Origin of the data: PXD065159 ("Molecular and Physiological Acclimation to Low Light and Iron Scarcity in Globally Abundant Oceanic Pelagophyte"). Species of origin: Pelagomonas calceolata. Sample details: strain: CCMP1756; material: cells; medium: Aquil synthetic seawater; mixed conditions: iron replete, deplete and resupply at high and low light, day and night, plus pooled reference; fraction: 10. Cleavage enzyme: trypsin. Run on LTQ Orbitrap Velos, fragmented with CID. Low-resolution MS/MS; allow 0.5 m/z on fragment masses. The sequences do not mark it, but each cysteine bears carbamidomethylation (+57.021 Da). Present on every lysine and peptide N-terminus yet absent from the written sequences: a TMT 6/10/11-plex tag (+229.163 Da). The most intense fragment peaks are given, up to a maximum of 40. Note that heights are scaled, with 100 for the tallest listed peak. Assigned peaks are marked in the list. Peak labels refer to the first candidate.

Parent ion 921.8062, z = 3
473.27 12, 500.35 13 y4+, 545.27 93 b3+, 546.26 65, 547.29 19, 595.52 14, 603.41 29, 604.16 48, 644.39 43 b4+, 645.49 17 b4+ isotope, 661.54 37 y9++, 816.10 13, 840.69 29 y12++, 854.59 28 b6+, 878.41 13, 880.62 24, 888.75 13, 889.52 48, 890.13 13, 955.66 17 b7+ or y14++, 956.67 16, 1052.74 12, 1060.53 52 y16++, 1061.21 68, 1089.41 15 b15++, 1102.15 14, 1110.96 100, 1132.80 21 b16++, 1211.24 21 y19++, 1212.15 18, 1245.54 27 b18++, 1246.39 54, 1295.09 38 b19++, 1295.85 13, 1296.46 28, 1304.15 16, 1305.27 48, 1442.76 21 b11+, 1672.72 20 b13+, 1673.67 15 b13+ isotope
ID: LSDVPITENEDDDFKSPEVR (confidence 99%)
Molecular formula: C114[13C]8H193N27[15N]2O43
Mass error: -1.8 ppm
Cleavages seen: 11 of 19
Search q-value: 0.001
Measured neutral mass: 2762.397 Da
Stretches of unproven order: S2-D3, P5-I6, T7-E8, N9-D11, F14-K15, P17-E18